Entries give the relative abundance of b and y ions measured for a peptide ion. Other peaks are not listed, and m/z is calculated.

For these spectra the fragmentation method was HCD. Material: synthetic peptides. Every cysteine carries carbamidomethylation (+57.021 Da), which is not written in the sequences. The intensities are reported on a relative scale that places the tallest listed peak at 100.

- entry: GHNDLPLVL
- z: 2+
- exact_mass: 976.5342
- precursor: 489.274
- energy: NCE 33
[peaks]
132.102 31.01 (y1);
195.088 9.00 (b2);
231.170 26.00 (y2);
269.124 3.00 (b5^2);
309.131 6.00 (b3);
317.651 42.99 (b6^2);
374.193 2.00 (b7^2);
424.158 25.00 (b4);
441.307 2.00 (y4);
537.242 100.00 (b5);
634.294 26.00 (b6);
747.378 77.00 (b7);
846.447 12.00 (b8)

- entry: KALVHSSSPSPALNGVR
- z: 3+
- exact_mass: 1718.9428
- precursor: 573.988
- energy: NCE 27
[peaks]
175.119 9.00 (y1);
200.139 3.00 (b2);
275.179 3.00 (b5^2);
318.695 6.00 (b6^2);
331.209 5.00 (y3);
362.211 4.00 (b7^2);
363.716 100.00 (y7^2);
405.727 16.00 (b8^2);
407.233 2.00 (y8^2);
412.292 6.00 (b4);
445.252 29.00 (y4);
454.253 13.00 (b9^2);
455.759 36.01 (y9^2);
497.769 42.99 (b10^2);
499.275 6.00 (y10^2);
546.296 9.00 (b11^2);
549.351 9.00 (b5);
558.336 30.00 (y5);
581.814 14.00 (b12^2);
586.307 2.00 (y12^2);
629.373 18.99 (y6);
636.383 2.00 (b6);
638.356 5.00 (b13^2);
654.836 7.00 (y13^2);
695.378 2.00 (b14^2);
704.371 2.00 (y14^2);
723.415 4.00 (b7);
726.426 87.99 (y7);
760.913 4.00 (y15^2);
796.431 12.00 (y16^2);
810.447 24.00 (b8);
813.458 17.00 (y8);
910.510 17.00 (y9);
994.532 21.00 (b10);
997.543 4.00 (y10);
1084.575 2.00 (y11);
1162.621 2.00 (b12);
1171.607 3.00 (y12)

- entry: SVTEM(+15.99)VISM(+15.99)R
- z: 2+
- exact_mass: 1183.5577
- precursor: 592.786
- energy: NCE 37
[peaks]
175.119 29.13 (y1);
187.108 98.73 (b2);
288.155 22.79 (b3);
322.154 10.13 (y2);
384.691 8.86 (y6^2);
409.186 100.00 (y3);
417.198 8.86 (b4);
449.212 3.80 (y7^2);
522.270 92.38 (y4);
621.339 72.17 (y5);
768.374 43.04 (y6);
897.417 13.93 (y7);
998.465 21.52 (y8)

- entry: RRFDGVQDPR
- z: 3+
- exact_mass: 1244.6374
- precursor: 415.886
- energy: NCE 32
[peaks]
157.108 2.00 (b2^2);
175.119 22.00 (y1);
272.172 100.00 (y2);
288.156 31.01 (b4^2);
316.667 4.00 (b5^2);
366.201 4.00 (b6^2);
430.230 18.01 (b7^2);
487.744 64.99 (b8^2);
671.347 1.00 (y6);
731.395 2.00 (b6)

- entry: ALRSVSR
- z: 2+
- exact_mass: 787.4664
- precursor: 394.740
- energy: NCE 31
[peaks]
175.119 96.34 (y1);
185.128 31.71 (b2);
262.151 13.42 (y2);
302.680 14.64 (y5^2);
341.230 19.51 (b3);
359.222 13.42 (y6^2);
361.219 17.08 (y3);
428.262 12.19 (b4);
448.251 100.00 (y4);
527.330 31.71 (b5);
614.362 43.90 (b6)

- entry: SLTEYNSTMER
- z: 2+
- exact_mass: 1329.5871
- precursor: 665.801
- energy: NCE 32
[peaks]
175.119 12.00 (y1);
201.123 42.99 (b2);
302.171 15.00 (b3);
304.162 6.00 (y2);
431.214 4.00 (b4);
435.202 8.00 (y3);
450.698 3.00 (y7^2);
536.250 13.00 (y4);
565.743 3.00 (y9^2);
623.282 33.01 (y5);
737.325 60.01 (y6);
900.388 100.00 (y7);
1029.431 45.00 (y8);
1130.478 75.98 (y9)

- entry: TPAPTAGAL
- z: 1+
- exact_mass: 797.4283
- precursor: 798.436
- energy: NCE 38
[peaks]
132.102 7.87 (y1);
199.108 96.63 (b2);
203.139 15.73 (y2);
260.160 10.11 (y3);
270.145 100.00 (b3);
331.198 12.36 (y4);
367.198 20.23 (b4);
432.245 7.87 (y5);
468.245 8.99 (b5);
529.298 62.94 (y6);
539.282 4.50 (b6);
596.304 3.37 (b7);
600.335 5.62 (y7);
667.341 2.25 (b8);
697.388 3.37 (y8)

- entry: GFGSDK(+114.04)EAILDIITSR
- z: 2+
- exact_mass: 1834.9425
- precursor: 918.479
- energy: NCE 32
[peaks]
175.119 12.00 (y1);
205.097 11.00 (b2);
262.119 7.00 (b3);
262.151 9.00 (y2);
363.199 35.01 (y3);
464.178 4.00 (b5);
476.283 30.00 (y4);
589.367 43.99 (y5);
686.893 11.00 (y11^2);
704.394 42.99 (y6);
706.315 14.00 (b6);
744.407 5.00 (y12^2);
787.923 5.00 (y13^2);
816.434 9.00 (y14^2);
817.478 85.99 (y7);
835.358 14.00 (b7);
889.968 5.00 (y15^2);
906.395 10.00 (b8);
930.562 62.99 (y8);
1001.599 100.00 (y9);
1019.479 18.01 (b9);
1130.642 81.98 (y10);
1132.563 6.00 (b10);
1247.590 3.00 (b11);
1372.779 17.00 (y11);
1487.806 9.00 (y12);
1631.860 5.00 (y14)

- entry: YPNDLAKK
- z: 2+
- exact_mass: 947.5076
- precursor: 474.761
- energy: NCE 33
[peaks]
147.113 23.00 (y1);
261.123 6.00 (b2);
275.208 10.00 (y2);
344.703 2.00 (y6^2);
346.245 9.00 (y3);
375.166 1.00 (b3);
393.229 100.00 (y7^2);
459.329 11.00 (y4);
490.193 6.00 (b4);
574.356 14.00 (y5);
603.277 2.00 (b5);
674.314 2.00 (b6);
688.399 46.00 (y6);
785.452 54.00 (y7);
802.409 2.00 (b7)

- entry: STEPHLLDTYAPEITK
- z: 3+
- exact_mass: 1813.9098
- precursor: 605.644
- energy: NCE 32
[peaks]
147.113 9.00 (y1);
189.087 24.00 (b2);
248.160 22.00 (y2);
294.174 37.99 (y5^2);
329.692 7.00 (y6^2);
333.166 1.00 (b6^2);
361.245 18.99 (y3);
411.224 5.00 (y7^2);
447.222 2.00 (b8^2);
490.287 9.00 (y4);
497.746 3.00 (b9^2);
552.241 8.00 (b5);
587.340 100.00 (y5);
658.377 42.99 (y6);
665.325 10.00 (b6);
700.875 8.00 (y12^2);
749.401 7.00 (y13^2);
778.409 5.00 (b7);
821.440 13.00 (y7);
893.436 10.00 (b8);
922.488 6.00 (y8);
994.484 14.00 (b9);
1037.515 7.00 (y9);
1150.599 7.00 (y10);
1157.547 3.00 (b10);
1228.584 2.00 (b11);
1263.683 4.00 (y11)

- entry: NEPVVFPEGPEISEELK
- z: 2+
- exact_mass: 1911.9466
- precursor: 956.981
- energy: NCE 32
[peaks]
147.113 2.00 (y1);
244.093 32.01 (b2);
260.197 5.00 (y2);
341.146 30.00 (b3);
389.239 2.00 (y3);
440.214 18.99 (b4);
518.282 3.00 (y4);
539.282 20.00 (b5);
605.314 18.01 (y5);
614.309 12.00 (y11^2);
686.351 8.00 (b6);
687.843 7.00 (y12^2);
718.398 8.00 (y6);
835.438 3.00 (y15^2);
944.494 10.00 (y8);
1001.515 29.00 (y9);
1130.558 7.00 (y10);
1227.610 100.00 (y11);
1374.679 42.99 (y12);
1473.747 13.00 (y13);
1572.816 2.00 (y14);
1669.868 3.00 (y15)

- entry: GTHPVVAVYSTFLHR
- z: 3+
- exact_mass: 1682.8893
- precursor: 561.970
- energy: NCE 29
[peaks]
156.593 2.00 (y2^2);
159.076 2.00 (b2);
175.119 22.00 (y1);
213.135 3.00 (y3^2);
286.669 10.00 (y4^2);
296.135 39.99 (b3);
312.178 26.00 (y2);
331.685 10.00 (b7^2);
337.193 16.00 (y5^2);
380.709 26.00 (y6^2);
381.219 18.99 (b8^2);
393.188 2.00 (b4);
425.262 41.99 (y3);
462.240 32.01 (y7^2);
462.751 18.01 (b9^2);
492.257 9.00 (b5);
506.267 3.00 (b10^2);
511.775 4.00 (y8^2);
547.293 4.00 (y9^2);
572.330 49.00 (y4);
591.325 18.99 (b6);
596.827 7.00 (y10^2);
646.362 4.00 (y11^2);
662.362 71.00 (b7);
673.378 46.00 (y5);
694.888 40.99 (y12^2);
755.396 2.00 (b14^2);
760.410 83.01 (y6);
761.430 100.00 (b8);
763.417 7.00 (y13^2);
923.473 48.00 (y7);
924.494 33.01 (b9);
1011.526 3.00 (b10);
1022.542 8.00 (y8);
1093.579 7.00 (y9);
1112.573 1.00 (b11);
1192.647 5.00 (y10)

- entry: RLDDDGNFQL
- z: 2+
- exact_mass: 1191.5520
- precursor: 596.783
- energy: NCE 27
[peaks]
132.102 6.00 (y1);
260.160 8.00 (y2);
270.192 2.00 (b2);
308.140 1.00 (b5^2);
336.651 2.00 (b6^2);
385.219 5.00 (b3);
393.672 4.00 (b7^2);
407.229 2.00 (y3);
467.207 18.99 (b8^2);
500.246 6.00 (b4);
615.273 12.00 (b5);
672.295 10.00 (b6);
786.338 100.00 (b7);
933.406 42.99 (b8);
1061.465 14.00 (b9)